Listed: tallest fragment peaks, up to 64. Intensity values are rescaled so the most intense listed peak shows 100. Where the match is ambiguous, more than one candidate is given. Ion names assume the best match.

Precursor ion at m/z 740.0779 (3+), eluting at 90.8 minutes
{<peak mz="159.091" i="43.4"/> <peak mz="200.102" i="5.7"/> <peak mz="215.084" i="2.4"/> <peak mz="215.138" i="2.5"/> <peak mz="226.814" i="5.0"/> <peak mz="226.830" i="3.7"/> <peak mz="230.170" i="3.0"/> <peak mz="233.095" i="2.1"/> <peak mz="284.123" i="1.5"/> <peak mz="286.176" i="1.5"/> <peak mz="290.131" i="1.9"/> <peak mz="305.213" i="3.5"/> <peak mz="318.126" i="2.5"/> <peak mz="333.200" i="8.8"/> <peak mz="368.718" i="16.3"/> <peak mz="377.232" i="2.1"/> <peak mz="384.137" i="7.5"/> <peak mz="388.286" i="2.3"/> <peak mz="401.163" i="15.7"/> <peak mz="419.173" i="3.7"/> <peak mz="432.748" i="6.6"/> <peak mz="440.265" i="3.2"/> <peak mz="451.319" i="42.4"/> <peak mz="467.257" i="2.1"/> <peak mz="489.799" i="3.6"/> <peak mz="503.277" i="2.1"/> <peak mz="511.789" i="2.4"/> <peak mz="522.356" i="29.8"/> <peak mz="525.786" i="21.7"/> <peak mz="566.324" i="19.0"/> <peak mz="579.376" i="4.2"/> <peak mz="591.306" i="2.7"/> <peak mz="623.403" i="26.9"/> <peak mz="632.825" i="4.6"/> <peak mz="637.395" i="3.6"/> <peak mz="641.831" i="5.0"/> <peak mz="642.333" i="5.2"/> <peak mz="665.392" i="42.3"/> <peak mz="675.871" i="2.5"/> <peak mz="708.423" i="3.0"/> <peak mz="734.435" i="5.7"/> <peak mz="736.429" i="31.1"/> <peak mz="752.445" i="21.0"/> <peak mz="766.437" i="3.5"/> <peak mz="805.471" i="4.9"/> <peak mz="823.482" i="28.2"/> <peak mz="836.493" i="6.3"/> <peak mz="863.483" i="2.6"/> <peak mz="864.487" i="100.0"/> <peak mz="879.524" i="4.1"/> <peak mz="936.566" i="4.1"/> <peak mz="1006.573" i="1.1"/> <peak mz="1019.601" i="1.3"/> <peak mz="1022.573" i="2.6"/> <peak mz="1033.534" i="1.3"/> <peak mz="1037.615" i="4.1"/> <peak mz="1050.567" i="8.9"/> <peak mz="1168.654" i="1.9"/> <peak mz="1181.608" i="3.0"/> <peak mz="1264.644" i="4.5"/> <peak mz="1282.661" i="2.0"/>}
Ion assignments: y1 +K(+304.21) = 451.319, y2 +A = 522.356, y3 +T = 623.403, y4 +E = 752.445, y5 +A = 823.482, y6 +I = 936.566, y7 +T = 1037.615, y8 +M = 1168.654, b3 +(+304.21)-GGF = 566.324, b4 +V = 665.392, b5 +A = 736.429, b6 +Q = 864.487, b7 +W = 1050.567, b8 +M = 1181.608, b9 +T = 1282.661, y4-H2O = 734.435, y5-H2O = 805.471, y7-H2O = 1019.601, b7-NH3 = 1033.534, b9-H2O = 1264.644, a4 = 637.395, a6 = 836.493, a7 = 1022.573, int AQ = 200.102, int MT-H2O = 215.084, int TI = 215.138, int MT = 233.095, int TIA = 286.176, int WM-CO = 290.131, int WM = 318.126, int WMT-H2O = 401.163, int WMT = 419.173, imm. W = 159.091, tag ion = 305.213
Proposed peptide: (+304.21)-GGFVAQWMTIAETAK(+304.21)
P(correct): 99%
PTMs: a TMTpro tag on the N-terminus and a TMTpro tag on K15; Elemental formula: C89[13C]14H162N20[15N]4O27S; Theoretical neutral mass: 2217.2113 Da; Mass error: +0.3 ppm; Matched intensity: 79%; Cleavages seen: 12 of 14; Protein match: Carbonic anhydrase (cah, Q6MKW8); Position in protein: 147-161; Protein's organism: Bdellovibrio bacteriovorus
Probably co-isolated: (+304.21)-LFSNLVADAYLEGAK(+304.21) (3+), giving y3 = 579.376, y4 = 708.423, b4 = 766.437, b5 = 879.524

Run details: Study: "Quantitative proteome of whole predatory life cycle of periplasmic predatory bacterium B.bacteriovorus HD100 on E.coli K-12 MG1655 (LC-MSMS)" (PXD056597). Organism of origin: Bdellovibrio bacteriovorus HD100. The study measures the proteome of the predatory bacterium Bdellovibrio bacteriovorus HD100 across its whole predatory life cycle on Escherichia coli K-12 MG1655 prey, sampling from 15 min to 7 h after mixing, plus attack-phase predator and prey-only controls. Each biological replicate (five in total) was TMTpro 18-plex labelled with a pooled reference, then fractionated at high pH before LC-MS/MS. Sample details: strain: HD100 and K-12 MG1655; material: cell pellet; genotype: wild type; medium: Ca/HEPES buffer. The proteins were cleaved with trypsin. Source instrument: Orbitrap Fusion Lumos.